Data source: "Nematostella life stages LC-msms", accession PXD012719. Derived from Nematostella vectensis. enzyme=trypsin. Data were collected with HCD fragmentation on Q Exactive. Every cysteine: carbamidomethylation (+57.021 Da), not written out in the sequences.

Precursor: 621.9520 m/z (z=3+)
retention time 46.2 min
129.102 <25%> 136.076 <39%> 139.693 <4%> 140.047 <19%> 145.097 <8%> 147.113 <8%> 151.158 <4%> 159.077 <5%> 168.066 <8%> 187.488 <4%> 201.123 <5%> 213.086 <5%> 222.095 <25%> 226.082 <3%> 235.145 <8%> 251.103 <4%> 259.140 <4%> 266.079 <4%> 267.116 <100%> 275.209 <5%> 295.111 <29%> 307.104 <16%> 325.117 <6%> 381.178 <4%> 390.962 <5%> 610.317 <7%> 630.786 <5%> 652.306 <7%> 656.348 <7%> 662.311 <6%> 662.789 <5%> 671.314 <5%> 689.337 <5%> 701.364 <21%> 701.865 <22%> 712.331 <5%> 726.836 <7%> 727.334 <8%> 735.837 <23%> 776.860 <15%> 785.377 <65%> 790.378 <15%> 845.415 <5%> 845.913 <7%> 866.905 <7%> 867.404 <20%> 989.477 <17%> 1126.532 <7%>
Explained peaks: 147.113 y1, 689.337 y5, 790.378 y6, 989.477 y8, 1126.532 y9, 671.314 y11^2, 735.837 y12^2, 785.377 y13^2, 866.905 y14^2, 295.111 b2, 129.102 y1-H2O, 662.311 y11-H2O^2, 726.836 y12-H2O^2, 727.334 y12-NH3^2, 776.860 y13-NH3^2, 267.116 a2, 136.076 immonium Y
Hits:
  MYVENTHAQTHNQYK - near certain, 99%
Modified residues: none | Bond coverage: 9 of 14 | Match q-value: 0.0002 | From protein: Poly [ADP-ribose] polymerase (NEMVEDRAFT_v1g161451, A7RQ13) | Observed mass: 1862.834 Da | Order taken from the database: N5-T6, A8-Q9, H11-Y14